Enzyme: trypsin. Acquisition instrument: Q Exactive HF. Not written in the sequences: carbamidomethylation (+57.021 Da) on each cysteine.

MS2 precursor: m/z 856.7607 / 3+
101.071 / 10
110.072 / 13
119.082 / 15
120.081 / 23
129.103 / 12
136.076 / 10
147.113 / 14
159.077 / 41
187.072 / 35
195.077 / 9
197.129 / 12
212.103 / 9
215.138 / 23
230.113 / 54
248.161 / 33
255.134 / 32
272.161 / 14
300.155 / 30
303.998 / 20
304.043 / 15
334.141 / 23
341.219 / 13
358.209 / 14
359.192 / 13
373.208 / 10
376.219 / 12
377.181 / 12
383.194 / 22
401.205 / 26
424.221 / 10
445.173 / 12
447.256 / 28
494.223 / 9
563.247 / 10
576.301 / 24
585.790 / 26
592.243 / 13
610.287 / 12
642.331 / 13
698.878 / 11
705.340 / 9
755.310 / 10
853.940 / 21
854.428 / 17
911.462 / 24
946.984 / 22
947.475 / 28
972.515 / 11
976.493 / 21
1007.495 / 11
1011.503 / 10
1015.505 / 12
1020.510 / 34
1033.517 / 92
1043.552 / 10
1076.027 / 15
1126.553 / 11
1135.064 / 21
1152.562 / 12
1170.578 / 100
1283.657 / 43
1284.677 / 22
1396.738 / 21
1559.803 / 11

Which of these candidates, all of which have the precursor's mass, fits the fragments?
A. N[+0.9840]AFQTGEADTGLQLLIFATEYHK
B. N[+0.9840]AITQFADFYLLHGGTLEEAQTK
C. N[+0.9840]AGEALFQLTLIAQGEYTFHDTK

B.

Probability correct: 0.95
Peaks accounted for:
imm(Q)	101.071
imm(H)	110.072
imm(F)	120.081
y1-18	129.103
imm(Y)	136.076
y1	147.113
a2	159.077
b2	187.072
int(IT-18)	197.129
int(TQ-18)	212.103
int(IT)	215.138
int(TQ)	230.113
y2	248.161
a3	272.161
b3	300.155
int(FAD)	334.141
y3-18	358.209
y3-17	359.192
a4	373.208
y3	376.219
int(TQF)	377.181
b4-18	383.194
b4	401.205
int(FYL)	424.221
y4	447.256
y5	576.301
y11^2	585.790
y12^2	642.331
y13^2	698.878
y6	705.340
y15^2	853.940
y16^2	911.462
y17^2	946.984
y9	976.493
y18-18^2	1011.503
y10-18	1015.505
y18^2	1020.510
y10	1033.517
y19-17^2	1076.027
y20-17^2	1126.553
y20^2	1135.064
y11-18	1152.562
y11	1170.578
y12	1283.657
y13	1396.738
y14	1559.803